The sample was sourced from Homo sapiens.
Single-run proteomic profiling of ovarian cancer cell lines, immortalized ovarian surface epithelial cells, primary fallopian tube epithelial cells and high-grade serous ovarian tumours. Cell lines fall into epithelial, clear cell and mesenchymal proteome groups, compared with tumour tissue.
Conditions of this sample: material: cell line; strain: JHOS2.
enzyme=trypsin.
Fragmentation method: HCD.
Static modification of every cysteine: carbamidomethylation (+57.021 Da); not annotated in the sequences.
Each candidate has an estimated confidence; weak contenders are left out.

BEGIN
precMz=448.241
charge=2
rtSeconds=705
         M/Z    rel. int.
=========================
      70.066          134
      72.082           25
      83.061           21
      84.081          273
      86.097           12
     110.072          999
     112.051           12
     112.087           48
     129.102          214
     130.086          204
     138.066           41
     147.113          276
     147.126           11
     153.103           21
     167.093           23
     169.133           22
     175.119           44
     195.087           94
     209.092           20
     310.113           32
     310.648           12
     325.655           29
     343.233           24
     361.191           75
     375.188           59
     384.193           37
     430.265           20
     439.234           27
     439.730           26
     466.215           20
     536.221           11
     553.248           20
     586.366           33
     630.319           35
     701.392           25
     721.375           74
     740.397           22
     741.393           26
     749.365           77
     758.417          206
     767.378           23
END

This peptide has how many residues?
Peptide length = 8 residues.

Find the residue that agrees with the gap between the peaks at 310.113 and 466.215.
The observed gap, 156.102, agrees with the residue mass of arginine (R), 156.101.

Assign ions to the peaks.
147.113: y1, 343.233: y3, 430.265: y4, 586.366: y5, 701.392: y6, 758.417: y7, 195.087: b2, 310.113: b3, 466.215: b4, 553.248: b5, 325.655: b6^2, 749.365: b7, 375.188: b7^2, 129.102: y1-18, 130.086: y1-17, 740.397: y7-18, 741.393: y7-17, 536.221: b5-17, 167.093: a2, 721.375: a7, 439.234: precursor-18^2, 439.730: precursor-17^2, 70.066: imm P, 72.082: imm V, 84.081: imm K-17, 110.072: imm H, 112.087: imm R-17

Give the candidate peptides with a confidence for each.
HGDRSPVK 99%

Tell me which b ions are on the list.
b2, b3, b4, b5, b6 and b7.

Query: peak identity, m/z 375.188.
That's b7^2 at m/z 375.188, in other words the first 7 residues (HGDRSPV), charge 2+.